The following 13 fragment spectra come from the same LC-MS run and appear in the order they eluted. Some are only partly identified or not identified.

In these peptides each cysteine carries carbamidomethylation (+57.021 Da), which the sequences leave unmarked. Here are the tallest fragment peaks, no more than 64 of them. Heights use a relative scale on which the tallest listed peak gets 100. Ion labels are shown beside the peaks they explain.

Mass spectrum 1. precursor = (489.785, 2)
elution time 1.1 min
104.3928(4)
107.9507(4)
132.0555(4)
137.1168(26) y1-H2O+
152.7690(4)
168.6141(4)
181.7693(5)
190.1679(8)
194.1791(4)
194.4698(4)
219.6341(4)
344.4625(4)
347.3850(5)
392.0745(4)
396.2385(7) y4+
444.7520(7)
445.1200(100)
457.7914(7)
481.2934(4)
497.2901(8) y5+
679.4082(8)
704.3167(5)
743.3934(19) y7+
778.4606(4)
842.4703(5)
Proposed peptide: K(+8.01)VVM(+15.99)TGPSK(+8.01)
Est. probability: 0.65
Could also be: none of these, probability 0.35

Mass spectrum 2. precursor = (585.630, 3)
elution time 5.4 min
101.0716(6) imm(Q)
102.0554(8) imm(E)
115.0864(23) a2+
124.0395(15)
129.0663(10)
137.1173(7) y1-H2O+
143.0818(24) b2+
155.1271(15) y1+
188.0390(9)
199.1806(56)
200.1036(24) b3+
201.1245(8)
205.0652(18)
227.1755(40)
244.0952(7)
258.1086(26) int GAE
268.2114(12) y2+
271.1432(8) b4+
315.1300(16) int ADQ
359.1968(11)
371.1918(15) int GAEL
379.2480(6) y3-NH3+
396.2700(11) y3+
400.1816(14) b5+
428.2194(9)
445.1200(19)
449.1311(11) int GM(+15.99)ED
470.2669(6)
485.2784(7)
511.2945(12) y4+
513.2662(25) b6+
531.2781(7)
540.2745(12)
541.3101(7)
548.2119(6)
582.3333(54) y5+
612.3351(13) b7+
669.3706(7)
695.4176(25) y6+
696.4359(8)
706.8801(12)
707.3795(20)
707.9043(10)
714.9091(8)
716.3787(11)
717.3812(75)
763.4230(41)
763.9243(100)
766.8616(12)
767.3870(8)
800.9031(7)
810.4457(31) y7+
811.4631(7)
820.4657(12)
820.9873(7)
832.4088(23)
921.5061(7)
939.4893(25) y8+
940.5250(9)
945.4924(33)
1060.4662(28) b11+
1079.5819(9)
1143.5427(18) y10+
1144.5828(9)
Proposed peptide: AAGAELVGM(+15.99)EDLADQIK(+8.01)
Est. probability: 0.99
Organism: Escherichia coli

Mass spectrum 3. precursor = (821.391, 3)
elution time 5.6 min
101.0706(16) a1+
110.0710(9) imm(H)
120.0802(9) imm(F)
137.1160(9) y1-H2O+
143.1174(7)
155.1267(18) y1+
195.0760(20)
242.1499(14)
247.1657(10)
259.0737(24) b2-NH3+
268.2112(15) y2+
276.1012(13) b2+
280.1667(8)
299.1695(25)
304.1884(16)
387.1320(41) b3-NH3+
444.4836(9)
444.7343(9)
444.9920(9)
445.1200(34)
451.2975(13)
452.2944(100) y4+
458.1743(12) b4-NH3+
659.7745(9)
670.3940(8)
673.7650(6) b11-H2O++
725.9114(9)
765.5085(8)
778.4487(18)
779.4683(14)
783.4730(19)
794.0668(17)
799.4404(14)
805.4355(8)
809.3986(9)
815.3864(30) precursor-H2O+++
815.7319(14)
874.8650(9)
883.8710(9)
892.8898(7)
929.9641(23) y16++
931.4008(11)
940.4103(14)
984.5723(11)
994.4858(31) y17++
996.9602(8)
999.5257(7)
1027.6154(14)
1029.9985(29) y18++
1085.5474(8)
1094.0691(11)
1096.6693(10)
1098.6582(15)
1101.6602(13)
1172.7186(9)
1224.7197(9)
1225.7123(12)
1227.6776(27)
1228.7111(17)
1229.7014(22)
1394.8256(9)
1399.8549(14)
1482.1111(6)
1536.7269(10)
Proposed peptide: QM(+15.99)QAECTFTNHAFDSLIPSLK(+8.01)
Est. probability: 0.90
Organism: Escherichia coli

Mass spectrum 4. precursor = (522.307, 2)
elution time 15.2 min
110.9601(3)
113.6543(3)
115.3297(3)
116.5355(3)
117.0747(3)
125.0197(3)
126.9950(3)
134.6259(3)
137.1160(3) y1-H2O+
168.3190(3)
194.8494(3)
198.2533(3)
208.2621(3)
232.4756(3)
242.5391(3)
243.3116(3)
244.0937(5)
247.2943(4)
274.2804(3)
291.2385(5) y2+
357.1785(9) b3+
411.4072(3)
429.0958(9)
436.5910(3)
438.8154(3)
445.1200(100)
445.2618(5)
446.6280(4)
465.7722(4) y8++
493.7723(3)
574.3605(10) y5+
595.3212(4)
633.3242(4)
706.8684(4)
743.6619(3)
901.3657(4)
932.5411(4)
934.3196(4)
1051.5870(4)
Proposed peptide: LDQLPADK(+8.01)K(+8.01)
Est. probability: 0.30
Could also be: none of these, probability 0.70

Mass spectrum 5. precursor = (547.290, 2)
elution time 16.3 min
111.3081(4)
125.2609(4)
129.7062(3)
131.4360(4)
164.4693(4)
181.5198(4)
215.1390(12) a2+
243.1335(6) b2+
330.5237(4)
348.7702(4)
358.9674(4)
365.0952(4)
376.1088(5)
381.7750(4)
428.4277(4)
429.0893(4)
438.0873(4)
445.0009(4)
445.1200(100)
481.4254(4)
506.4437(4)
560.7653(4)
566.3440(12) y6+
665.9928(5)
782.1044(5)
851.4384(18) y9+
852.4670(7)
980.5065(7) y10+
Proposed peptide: LEGNNPAGSVK(+8.01)
Est. probability: 0.60
Could also be: none of these, probability 0.40

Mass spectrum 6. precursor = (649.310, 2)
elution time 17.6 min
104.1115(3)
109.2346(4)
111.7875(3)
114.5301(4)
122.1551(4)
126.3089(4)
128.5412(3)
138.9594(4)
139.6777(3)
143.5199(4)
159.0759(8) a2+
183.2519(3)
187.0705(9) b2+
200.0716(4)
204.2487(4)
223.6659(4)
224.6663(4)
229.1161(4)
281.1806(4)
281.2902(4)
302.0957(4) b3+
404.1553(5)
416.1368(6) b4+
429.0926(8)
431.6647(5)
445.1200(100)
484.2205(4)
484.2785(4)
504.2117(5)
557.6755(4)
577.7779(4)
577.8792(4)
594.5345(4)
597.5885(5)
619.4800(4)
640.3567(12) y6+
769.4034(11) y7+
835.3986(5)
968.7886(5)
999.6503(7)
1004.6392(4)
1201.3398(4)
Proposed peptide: DADNLESAQQAK(+8.01)
Est. probability: 0.70
Could also be: none of these, probability 0.30

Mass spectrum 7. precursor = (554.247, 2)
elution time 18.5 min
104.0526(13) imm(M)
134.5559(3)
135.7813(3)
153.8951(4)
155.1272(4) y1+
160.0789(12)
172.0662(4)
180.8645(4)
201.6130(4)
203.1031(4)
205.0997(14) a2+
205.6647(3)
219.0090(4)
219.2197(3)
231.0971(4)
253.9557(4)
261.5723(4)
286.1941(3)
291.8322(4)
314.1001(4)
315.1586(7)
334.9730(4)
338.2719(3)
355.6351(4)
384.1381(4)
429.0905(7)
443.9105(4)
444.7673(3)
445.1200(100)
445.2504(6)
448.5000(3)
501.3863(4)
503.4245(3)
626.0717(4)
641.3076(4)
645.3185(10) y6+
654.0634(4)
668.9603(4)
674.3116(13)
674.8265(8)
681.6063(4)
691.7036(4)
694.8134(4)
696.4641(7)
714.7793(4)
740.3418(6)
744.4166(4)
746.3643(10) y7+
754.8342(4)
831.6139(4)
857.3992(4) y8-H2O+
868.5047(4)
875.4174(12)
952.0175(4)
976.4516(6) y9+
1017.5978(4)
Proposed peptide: MTETGGNFDK(+8.01)
Est. probability: 0.50
Could also be: none of these, probability 0.50

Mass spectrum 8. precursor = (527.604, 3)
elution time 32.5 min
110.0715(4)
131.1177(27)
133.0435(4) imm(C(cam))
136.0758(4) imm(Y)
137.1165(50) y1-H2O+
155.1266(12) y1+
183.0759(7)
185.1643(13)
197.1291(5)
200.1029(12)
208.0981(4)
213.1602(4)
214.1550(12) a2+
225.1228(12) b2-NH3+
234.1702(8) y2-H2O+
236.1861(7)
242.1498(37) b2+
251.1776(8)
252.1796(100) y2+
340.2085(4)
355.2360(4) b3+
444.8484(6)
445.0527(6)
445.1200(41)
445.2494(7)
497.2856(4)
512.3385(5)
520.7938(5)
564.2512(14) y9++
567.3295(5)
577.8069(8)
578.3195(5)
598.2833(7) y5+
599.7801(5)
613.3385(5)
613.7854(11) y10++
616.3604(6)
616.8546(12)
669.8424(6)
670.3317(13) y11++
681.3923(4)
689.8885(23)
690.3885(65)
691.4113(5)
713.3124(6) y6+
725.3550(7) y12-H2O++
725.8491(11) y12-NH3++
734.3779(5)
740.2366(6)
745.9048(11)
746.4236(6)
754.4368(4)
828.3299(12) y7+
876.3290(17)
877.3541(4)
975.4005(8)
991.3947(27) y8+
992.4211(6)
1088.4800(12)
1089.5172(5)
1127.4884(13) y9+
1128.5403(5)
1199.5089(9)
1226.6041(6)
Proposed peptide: LQIVK(+8.01)YDDACDPK(+8.01)
Est. probability: 0.99

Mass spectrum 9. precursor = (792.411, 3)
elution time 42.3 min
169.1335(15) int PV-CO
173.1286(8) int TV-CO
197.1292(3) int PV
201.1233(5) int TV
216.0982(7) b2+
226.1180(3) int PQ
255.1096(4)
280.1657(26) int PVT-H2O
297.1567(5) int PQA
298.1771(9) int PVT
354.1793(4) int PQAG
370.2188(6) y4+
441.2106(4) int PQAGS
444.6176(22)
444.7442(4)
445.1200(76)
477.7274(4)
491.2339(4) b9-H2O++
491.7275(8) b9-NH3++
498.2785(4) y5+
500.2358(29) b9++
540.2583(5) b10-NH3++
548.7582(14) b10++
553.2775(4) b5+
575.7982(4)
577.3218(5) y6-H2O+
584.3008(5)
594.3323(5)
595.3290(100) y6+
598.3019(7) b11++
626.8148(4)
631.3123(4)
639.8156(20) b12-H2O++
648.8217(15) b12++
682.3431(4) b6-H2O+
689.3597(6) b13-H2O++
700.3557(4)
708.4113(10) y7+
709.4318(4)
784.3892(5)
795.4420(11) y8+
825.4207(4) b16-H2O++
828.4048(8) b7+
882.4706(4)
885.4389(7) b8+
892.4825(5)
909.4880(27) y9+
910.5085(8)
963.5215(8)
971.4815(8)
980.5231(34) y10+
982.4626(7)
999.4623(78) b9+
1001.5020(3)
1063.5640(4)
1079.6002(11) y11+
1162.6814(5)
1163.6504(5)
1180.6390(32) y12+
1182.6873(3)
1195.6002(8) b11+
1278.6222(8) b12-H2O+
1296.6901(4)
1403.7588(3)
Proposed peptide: SQTVHFQGNPVTVANSIPQAGSK(+8.01)
Est. probability: 0.99
Organism: Escherichia coli

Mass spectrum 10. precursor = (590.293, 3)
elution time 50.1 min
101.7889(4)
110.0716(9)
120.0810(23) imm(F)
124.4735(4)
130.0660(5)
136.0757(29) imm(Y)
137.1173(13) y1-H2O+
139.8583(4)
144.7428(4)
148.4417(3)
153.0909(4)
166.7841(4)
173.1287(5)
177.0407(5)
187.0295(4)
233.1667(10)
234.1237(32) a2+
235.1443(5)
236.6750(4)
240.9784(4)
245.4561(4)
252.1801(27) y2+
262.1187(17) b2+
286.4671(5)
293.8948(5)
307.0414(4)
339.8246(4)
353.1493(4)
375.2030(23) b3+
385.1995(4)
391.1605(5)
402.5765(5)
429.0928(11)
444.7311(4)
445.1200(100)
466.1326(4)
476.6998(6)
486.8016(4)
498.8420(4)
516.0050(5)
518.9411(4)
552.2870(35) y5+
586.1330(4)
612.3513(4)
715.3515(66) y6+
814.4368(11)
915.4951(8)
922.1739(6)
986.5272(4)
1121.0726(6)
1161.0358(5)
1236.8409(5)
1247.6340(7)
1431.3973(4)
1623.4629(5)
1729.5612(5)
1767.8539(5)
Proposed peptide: NFIFSSSATVYGDQPK(+8.01)
Est. probability: 0.90
Organism: Escherichia coli

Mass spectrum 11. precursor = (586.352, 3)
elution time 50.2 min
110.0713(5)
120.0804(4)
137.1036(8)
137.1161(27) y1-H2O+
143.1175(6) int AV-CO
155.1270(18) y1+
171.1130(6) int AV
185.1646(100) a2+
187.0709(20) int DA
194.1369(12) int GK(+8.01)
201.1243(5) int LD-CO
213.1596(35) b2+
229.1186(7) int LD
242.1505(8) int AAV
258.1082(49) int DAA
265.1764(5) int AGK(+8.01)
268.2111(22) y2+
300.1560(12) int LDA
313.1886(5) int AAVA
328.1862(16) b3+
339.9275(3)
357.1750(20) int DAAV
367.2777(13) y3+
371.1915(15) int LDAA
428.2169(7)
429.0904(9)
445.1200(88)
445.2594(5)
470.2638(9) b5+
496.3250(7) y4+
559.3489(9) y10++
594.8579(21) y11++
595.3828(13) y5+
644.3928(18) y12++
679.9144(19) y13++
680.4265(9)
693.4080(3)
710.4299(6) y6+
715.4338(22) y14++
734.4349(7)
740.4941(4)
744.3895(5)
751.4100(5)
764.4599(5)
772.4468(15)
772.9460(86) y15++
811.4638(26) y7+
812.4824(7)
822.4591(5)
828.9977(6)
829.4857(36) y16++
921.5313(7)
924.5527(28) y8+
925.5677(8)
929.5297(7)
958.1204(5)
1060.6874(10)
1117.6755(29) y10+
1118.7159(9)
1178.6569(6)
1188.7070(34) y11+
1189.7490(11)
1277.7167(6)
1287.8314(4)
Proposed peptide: VLDAAVAGK(+8.01)ITDVEVLK(+8.01)
Est. probability: 0.99
Organism: Escherichia coli

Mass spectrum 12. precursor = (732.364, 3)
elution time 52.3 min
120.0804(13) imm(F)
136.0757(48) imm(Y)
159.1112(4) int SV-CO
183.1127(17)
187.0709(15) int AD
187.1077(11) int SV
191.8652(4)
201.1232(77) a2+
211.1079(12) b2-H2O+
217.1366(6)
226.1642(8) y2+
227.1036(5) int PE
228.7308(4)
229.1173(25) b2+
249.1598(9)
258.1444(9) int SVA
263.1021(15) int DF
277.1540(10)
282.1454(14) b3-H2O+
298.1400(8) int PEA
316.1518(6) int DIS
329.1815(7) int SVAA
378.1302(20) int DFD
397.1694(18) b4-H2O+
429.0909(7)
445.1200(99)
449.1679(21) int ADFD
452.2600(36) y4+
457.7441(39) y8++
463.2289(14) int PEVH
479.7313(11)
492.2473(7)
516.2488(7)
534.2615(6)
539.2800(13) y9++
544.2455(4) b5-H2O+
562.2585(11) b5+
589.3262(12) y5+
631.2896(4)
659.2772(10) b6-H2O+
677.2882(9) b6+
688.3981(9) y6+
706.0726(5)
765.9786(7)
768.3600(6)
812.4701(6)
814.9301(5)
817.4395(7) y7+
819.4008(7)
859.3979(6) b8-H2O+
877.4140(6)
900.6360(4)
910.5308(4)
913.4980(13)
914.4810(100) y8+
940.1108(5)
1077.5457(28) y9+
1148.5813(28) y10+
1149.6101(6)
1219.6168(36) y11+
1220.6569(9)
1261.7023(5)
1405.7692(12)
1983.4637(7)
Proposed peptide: EVADFDISVAAYPEVHPEAK(+8.01)
Est. probability: 0.99
Organism: Escherichia coli

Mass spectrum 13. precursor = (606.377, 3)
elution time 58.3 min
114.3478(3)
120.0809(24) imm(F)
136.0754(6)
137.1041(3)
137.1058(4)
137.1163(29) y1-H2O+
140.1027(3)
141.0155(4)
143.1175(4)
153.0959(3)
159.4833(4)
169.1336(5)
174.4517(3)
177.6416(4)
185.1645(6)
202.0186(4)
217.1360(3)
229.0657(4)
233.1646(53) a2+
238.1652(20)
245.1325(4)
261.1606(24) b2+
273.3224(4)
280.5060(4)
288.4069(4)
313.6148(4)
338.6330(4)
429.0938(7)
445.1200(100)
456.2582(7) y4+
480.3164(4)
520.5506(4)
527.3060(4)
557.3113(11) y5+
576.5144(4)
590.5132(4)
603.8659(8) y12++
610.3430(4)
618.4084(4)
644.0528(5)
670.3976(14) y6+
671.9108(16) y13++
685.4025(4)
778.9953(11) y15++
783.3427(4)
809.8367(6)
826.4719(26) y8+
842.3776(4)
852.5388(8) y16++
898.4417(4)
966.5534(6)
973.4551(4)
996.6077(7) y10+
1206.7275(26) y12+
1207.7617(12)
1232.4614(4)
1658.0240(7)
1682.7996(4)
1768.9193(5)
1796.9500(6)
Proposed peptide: LFLTK(+8.01)PLGIGVLTTAEK(+8.01)
Est. probability: 0.90
Organism: Escherichia coli

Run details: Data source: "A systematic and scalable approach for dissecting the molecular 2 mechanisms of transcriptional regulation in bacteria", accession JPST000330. Organism: Escherichia coli. The study combines massively parallel reporter assays, DNA affinity chromatography with SILAC mass spectrometry, and information-theoretic modelling to dissect bacterial promoters in Escherichia coli. Promoter DNA regions, such as those of dgoR and purT, are used as baits to identify the transcription factors that bind them, with scrambled DNA as a control. Peptides were produced with trypsin as the protease. The instrument in this experiment was LTQ Orbitrap Elite; ions were fragmented by HCD.